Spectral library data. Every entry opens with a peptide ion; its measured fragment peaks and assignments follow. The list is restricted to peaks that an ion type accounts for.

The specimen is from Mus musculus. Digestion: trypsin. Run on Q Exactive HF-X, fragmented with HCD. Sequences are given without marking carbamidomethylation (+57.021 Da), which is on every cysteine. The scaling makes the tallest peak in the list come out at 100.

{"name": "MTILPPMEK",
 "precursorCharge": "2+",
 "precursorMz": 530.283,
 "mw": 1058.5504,
 "peaks": {"102.055": [23, "immonium E"], "104.053": [18, "immonium M"], "129.102": [62, "y1-H2O"], "147.113": [9, "y1"], "205.101": [19, "a2"], "215.085": [18, "b2-H2O"], "233.096": [21, "b2"], "328.169": [27, "b3-H2O"], "346.179": [10, "b3"], "583.287": [7, "y5-H2O"], "601.302": [100, "y5"], "714.383": [17, "y6"], "827.477": [10, "y7"], "928.521": [9, "y8"]}}
How sure: very high, 99%

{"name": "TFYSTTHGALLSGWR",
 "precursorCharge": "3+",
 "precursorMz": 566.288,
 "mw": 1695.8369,
 "peaks": {"110.072": [12, "immonium H"], "120.081": [100, "immonium F"], "136.076": [34, "immonium Y"], "173.129": [11, "int. LS-CO"], "175.119": [12, "y1"], "201.124": [14, "int. LS"], "221.129": [90, "a2"], "249.124": [18, "b2"], "498.774": [16, "y9^2+"], "505.253": [9, "y4"], "618.339": [8, "y5"], "643.336": [17, "y12^2+"], "724.869": [41, "y13^2+"], "859.478": [22, "y8"], "996.537": [10, "y9"]}}
How sure: very high, 99%